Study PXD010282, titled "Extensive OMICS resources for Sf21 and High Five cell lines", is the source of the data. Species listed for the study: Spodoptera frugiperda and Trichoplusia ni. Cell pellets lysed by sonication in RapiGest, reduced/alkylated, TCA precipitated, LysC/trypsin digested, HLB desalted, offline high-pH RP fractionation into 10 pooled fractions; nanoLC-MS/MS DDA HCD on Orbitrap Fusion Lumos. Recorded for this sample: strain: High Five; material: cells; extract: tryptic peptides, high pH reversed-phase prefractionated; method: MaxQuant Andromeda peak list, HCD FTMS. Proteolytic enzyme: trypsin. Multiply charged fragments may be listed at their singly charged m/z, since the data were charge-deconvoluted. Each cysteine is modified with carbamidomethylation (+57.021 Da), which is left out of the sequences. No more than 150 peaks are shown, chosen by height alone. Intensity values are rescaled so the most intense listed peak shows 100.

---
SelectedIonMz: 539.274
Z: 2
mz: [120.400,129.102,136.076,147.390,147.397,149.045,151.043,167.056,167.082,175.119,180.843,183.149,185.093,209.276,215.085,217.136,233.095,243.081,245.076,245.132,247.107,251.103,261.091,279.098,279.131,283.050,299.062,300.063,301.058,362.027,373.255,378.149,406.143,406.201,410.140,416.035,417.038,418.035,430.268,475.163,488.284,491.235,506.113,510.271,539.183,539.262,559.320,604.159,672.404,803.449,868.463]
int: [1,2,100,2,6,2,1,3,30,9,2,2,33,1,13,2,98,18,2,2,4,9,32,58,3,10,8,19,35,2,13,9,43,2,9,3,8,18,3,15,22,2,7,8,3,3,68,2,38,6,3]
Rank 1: (-17.03)-QYMLADVVR
Confidence: 99%
Cleavages seen: 6 of 8 | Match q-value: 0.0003 | Neutral mass: 1076.533 Da
Ion assignments: 175.119 (y1), 373.255 (y3), 488.284 (y4), 559.320 (y5), 672.404 (y6), 803.449 (y7), 406.143 (b3), 247.107 (a2), 378.149 (a3), 136.076 (imm Y)